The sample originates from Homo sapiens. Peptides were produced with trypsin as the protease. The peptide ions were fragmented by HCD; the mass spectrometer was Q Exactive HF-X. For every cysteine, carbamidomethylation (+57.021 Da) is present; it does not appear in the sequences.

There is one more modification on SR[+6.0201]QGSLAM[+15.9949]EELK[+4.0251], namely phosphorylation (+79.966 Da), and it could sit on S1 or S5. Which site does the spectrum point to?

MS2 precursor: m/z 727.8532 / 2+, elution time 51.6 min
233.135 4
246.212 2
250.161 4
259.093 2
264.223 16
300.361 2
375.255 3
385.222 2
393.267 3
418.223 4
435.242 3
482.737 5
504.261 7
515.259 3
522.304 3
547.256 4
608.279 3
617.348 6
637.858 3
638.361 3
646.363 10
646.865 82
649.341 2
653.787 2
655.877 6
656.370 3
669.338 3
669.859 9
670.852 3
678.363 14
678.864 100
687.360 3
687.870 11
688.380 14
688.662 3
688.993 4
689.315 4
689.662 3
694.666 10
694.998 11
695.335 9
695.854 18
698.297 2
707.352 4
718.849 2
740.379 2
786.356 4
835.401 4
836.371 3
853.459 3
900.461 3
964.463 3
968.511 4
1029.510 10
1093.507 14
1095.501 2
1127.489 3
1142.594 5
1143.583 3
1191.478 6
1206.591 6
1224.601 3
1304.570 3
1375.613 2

The ion evidence from b2 at 250.161 and b4 at 435.242 matches a modified S5 and not a modification on S1. Result: site S5, SR[+6.0201]QGS[+79.9663]LAM[+15.9949]EELK[+4.0251].

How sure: 99%
Ion assignments: 264.223 is y2 +LK[+4.0251], 393.267 is y3 +E, 522.304 is y4 +E, 669.338 is y5 +M[+15.9949], 740.379 is y6 +A, 853.459 is y7 +L, 250.161 is b2 +SR[+6.0201], 435.242 is b4 +QG, 786.356 is b7 +S[+79.9663]LA, 1191.478 is b10 +M[+15.9949]EE, 1304.570 is b11 +L, 246.212 is y2-H2O, 375.255 is y3-H2O, 418.223 is y7-H2O++, 233.135 is b2-NH3, 504.261 is b5-H3PO4, 617.348 is b6-H3PO4, 698.297 is b6-NH3, 688.380 is b7-H3PO4, 964.463 is b9-H3PO4, 482.737 is b9-H3PO4++, 1093.507 is b10-H3PO4, 1127.489 is b10-CH4SO, 547.256 is b10-H3PO4++, 1206.591 is b11-H3PO4, 678.864 is parent-H3PO4++, 695.854 is parent-CH4SO++, 718.849 is parent-H2O++, 259.093 is internal EE